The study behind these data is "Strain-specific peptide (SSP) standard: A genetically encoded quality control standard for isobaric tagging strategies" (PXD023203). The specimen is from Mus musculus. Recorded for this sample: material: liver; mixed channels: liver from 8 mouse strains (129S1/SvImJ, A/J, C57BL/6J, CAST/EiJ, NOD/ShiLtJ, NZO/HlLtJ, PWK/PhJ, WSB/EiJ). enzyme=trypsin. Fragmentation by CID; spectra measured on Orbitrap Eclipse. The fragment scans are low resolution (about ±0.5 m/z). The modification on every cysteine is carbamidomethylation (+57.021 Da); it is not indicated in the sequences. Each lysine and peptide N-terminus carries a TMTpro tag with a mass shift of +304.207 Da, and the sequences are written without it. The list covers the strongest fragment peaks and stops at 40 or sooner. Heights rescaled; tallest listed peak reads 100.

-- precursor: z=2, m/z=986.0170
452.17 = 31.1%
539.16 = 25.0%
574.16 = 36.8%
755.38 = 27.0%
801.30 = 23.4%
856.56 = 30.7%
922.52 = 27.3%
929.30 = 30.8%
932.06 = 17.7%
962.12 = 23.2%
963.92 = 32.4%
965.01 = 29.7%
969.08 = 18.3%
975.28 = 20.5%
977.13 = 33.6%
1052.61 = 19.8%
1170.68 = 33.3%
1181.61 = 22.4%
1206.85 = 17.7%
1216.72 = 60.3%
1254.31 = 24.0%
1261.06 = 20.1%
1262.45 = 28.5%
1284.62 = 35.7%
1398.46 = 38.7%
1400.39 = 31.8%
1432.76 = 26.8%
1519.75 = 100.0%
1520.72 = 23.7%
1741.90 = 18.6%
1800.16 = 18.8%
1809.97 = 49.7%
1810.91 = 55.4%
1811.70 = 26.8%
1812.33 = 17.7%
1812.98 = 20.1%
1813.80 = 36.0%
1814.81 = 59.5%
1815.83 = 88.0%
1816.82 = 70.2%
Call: FSSETWQNLGTLQR (confident, 99%)
Modified residues: only the fixed ones | Calculated mass: 1970.0182 Da | Error: +0.6 ppm | Explained intensity: 38% | Cleavages seen: 8 of 13 | Source protein: Putative protein-lysine deacylase ABHD14B (Abhd14b, Q8VCR7) | Protein positions: 43-56 | Precursor neutral mass: 1970.019 Da | Order not shown by the fragments: S3-E4, G10-R14
Fragment matches: b(1) at 452.17 | b(2) at 539.16 | y(5) at 574.16 | b(4) at 755.38 | y(7) at 801.30 | b(5) at 856.56 | y(8) at 929.30 | parent-H2O²⁺ at 977.13 | b(7) at 1170.68 | y(10) at 1216.72 | b(8) at 1284.62 | y(12) at 1432.76 | y(13) at 1519.75 | y(13) 13C at 1520.72